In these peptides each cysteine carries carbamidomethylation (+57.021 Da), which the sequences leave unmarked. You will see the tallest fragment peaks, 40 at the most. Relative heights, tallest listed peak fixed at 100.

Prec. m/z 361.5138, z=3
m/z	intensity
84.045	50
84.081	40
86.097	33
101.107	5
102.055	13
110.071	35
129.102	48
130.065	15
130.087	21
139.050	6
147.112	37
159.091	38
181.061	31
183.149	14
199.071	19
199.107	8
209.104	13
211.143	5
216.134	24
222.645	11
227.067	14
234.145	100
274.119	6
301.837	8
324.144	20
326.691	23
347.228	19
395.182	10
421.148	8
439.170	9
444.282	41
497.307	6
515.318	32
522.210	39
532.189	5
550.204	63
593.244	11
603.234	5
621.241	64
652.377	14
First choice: EDWHAPISK (99%)
Mods: none
Calculated mass: 1081.5193 Da
Error: +0.3 ppm
Explained intensity: 83%
Protein's organism: Sordaria macrospora
Order not fixed by the main ion series: E1-W3
Explained peaks:
147.112 y1
234.145 y2
347.228 y3
444.282 y4
222.645 y4(2+)
515.318 y5
652.377 y6
326.691 y6(2+)
129.102 y1-H2O
130.087 y1-NH3
216.134 y2-H2O
497.307 y5-H2O
227.067 b2-H2O
550.204 b4-H2O
621.241 b5-H2O
102.055 a1
183.149 int(PI-CO)
209.104 int(HA)
211.143 int(PI)
324.144 int(WH)
395.182 int(WHA)
439.170 int(DWH)
84.045 E-H2O immonium
84.081 K-NH3 immonium
86.097 L/I immonium
101.107 K immonium
110.071 H immonium
159.091 W immonium

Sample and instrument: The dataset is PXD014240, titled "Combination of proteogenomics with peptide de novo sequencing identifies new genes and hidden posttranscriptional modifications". Sample: Sordaria macrospora. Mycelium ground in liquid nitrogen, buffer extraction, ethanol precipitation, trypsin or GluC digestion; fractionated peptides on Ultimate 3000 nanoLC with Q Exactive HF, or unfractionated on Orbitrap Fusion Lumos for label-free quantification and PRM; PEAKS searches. Experimental condition: strain: R19027 (wild type); genotype: wild type; genome: PRJNA391581; material: mycelium; time: 7 days; medium: BMM liquid medium; method: trypsin digestion, pH 8. Peptides were generated by digestion with trypsin.